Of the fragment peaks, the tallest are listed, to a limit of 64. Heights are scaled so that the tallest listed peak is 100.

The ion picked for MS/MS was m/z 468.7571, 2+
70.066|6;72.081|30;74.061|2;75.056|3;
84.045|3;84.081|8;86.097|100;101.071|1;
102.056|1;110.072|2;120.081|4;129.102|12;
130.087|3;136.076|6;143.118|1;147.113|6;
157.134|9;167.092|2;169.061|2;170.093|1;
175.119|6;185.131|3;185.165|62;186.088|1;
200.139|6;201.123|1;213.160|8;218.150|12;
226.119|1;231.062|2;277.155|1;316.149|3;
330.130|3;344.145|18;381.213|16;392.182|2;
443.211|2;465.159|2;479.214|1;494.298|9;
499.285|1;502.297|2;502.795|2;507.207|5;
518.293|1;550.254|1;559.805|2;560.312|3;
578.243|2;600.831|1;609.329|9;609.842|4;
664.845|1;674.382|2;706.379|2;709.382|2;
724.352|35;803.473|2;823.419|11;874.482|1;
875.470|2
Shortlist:
* LVDDIYAK (99%)
PTMs: none; Elemental formula: C43H69N9O14; Precursor mass error: +3.5 ppm; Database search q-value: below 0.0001
Peak labels: [(86.097, "imm. L/I"), (185.165, "a2"), (724.352, "y6"), (72.081, "imm. V"), (344.145, "DDI internal"), (381.213, "y3"), (218.150, "y2"), (129.102, "y1-H2O"), (823.419, "y7"), (494.298, "y4"), (609.329, "y5"), (213.160, "b2"), (84.081, "imm. K-NH3"), (136.076, "imm. Y"), (200.139, "y2-H2O"), (147.113, "y1"), (507.207, "DDIY internal"), (130.087, "y1-NH3"), (330.130, "VDD internal"), (443.211, "b4"), (231.062, "DD internal"), (392.182, "DIY internal"), (201.123, "y2-NH3"), (277.155, "IY internal")]

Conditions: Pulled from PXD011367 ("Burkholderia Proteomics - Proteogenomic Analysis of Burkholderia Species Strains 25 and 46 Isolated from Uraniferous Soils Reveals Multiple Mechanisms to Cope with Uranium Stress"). Organism of origin: Burkholderia sp. H5.7(2011). Sample details: strain: SRS-46; genome: SAMN08567954; material: cells; treatment: untreated (no uranium); dose: 0 µM uranium; time: 1 day; medium: 4 M medium with 0.04% yeast extract. Enzyme: trypsin. MS used: Q Exactive.